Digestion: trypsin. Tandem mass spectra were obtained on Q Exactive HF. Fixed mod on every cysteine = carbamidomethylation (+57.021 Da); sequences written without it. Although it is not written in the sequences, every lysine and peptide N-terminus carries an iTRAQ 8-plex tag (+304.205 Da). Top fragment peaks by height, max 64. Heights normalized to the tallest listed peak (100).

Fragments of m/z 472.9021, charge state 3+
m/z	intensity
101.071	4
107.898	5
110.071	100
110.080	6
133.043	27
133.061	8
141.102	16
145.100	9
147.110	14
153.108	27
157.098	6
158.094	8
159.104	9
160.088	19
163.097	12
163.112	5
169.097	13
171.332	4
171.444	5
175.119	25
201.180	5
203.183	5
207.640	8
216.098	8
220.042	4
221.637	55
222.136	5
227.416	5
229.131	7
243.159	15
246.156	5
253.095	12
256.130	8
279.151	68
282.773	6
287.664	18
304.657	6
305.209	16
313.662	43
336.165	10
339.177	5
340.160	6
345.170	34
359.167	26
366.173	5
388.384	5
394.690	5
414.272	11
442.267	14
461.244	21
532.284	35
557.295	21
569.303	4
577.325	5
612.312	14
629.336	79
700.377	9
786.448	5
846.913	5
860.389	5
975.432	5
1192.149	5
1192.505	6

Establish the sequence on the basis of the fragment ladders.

The precursor ion (m/z 472.9021, charge 3+) has a neutral mass of 1415.684 Da.

Stepping through the y ions from the C-terminus, beginning from water plus a proton (19.018):
y1 175.119: +156.101 = R
y2 246.156: +71.037 = A
y4 461.244: +215.088 = perhaps N + T, or Q + S (order unknown)
y5 532.284: +71.040 = A
y6 629.336: +97.052 = P
y7 700.377: +71.041 = A
y8 860.389: +160.012 = C(+57.02)
y9 975.432: +115.043 = a mass that would fit D
Intact peptide (MH+) less the final y ion: 441.26 = H with the terminal +304.21

b ladder as read from the N-terminus, with a proton (1.007) as the base:
b1 442.267: +441.260 = H with the terminal +304.21
b2 557.295: +115.028 = a mass that would fit D

Sequence with mass gaps: H<115.028>CAPA<215.088>AR.

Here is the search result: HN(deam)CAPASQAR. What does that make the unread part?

N(deam) accounts for the 115.028 gap (calc. 115.027).
SQ accounts for the 215.088 gap (calc. 215.091).
The whole peptide comes to 1415.688 Da, against 1415.684 measured.

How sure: 0.99
Assigned peaks: 110.071 = imm(H); 629.336 = y6; 279.151 = b2 2+; 221.637 = b1 2+; 532.284 = y5; 133.043 = imm(C(cam)); 359.167 = b3 2+; 175.119 = y1; 461.244 = y4; 557.295 = b2; 305.209 = intact tag; 141.102 = int AP-CO; 612.312 = y6-NH3; 442.267 = b1; 169.097 = int AP; 414.272 = a1; 700.377 = y7; 216.098 = int SQ; 158.094 = y1-NH3; 256.130 = int PAS; 229.131 = y2-NH3; 246.156 = y2; 975.432 = y9; 394.690 = b4 2+; 860.389 = y8; 101.071 = imm(Q)